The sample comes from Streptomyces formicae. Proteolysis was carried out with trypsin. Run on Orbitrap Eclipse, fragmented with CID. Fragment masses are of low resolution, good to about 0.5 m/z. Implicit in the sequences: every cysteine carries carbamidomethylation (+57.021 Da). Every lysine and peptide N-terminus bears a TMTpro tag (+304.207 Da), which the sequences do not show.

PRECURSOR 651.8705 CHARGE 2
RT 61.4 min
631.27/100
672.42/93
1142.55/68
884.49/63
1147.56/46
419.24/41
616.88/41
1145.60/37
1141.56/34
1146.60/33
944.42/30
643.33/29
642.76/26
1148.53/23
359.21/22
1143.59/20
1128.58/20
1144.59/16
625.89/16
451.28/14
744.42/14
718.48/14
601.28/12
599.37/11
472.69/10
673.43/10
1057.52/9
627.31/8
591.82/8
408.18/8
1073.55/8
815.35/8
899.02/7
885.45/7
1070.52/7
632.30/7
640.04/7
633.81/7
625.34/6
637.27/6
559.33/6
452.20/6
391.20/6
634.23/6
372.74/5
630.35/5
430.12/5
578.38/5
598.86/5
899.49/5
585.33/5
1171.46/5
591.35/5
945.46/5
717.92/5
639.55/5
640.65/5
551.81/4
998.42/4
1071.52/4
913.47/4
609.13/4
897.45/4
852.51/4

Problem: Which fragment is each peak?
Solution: 359.21 = y3 | 559.33 = y5 | 672.42 = y6 | 884.49 = y8 | 419.24 = b1 | 631.27 = b3 | 744.42 = b4 | 815.35 = b5 | 944.42 = b6 | 1057.52 = b7 | 1128.58 = b8 | 391.20 = a1 | 642.76 = precursor-H2O^2 | 632.30 = b3 iso1 | 673.43 = y6 iso1 | 885.45 = y8 iso1 | 945.46 = b6 iso1

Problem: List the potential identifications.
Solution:
#1 NPDIAELAR - firm, 99%

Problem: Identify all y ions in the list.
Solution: y3, y5, y6 and y8.

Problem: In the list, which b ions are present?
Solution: b1, b3, b4, b5, b6, b7 and b8.

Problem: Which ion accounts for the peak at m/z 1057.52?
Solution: m/z 1057.52 is labelled b7, which refers to the first 7 residues (NPDIAEL), charge 1+.

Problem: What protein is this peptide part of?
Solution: Argininosuccinate lyase (argH, A0A291Q4E4), residues 294 to 302.